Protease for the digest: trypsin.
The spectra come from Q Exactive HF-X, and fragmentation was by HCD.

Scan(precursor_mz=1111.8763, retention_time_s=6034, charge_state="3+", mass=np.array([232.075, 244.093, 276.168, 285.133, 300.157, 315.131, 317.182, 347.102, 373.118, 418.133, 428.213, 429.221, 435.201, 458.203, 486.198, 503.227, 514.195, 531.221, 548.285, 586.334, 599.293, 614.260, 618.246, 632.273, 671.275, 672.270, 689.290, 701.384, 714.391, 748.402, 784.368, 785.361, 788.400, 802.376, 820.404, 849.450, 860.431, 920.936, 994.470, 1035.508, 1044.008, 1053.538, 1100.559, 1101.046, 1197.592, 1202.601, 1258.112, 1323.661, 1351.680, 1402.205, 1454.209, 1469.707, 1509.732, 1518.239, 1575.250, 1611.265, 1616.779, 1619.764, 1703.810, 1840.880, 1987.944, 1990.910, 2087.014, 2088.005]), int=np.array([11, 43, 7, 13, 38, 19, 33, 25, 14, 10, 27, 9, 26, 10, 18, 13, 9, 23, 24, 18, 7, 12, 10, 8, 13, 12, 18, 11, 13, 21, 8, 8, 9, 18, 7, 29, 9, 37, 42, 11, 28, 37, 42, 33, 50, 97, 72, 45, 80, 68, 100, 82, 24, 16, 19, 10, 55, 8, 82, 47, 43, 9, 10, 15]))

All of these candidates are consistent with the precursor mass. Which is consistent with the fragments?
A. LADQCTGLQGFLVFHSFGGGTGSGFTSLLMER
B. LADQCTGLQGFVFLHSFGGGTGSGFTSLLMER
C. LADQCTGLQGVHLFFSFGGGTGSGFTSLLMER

A, i.e. LADQCTGLQGFLVFHSFGGGTGSGFTSLLMER. Matched b and y ions stand at 27 for A, 23 for B and 20 for C.

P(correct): 99%
Labelled peaks: 232.075: internal QC; 244.093: internal DQ; 285.133: internal FH; 300.157: b3; 315.131: internal ADQ; 347.102: internal DQC; 428.213: b4; 435.201: y3; 503.227: a5; 514.195: b5-NH3; 531.221: b5; 548.285: y4; 599.293: y11^2; 614.260: b6-H2O; 632.273: b6; 671.275: b7-H2O; 672.270: b7-NH3; 689.290: b7; 748.402: y6; 784.368: b8-H2O; 785.361: b8-NH3; 802.376: b8; 849.450: y7; 920.936: y18^2; 994.470: y19^2; 1035.508: y20-NH3^2; 1044.008: y20^2; 1053.538: y9; 1100.559: y21^2; 1197.592: y11; 1202.601: y23^2; 1258.112: y24-NH3^2; 1351.680: y26^2; 1402.205: y27^2; 1469.707: y15; 1575.250: y30^2; 1616.779: y16; 1703.810: y17; 1840.880: y18; 1987.944: y19; 2087.014: y20; 2088.005: y20 M+1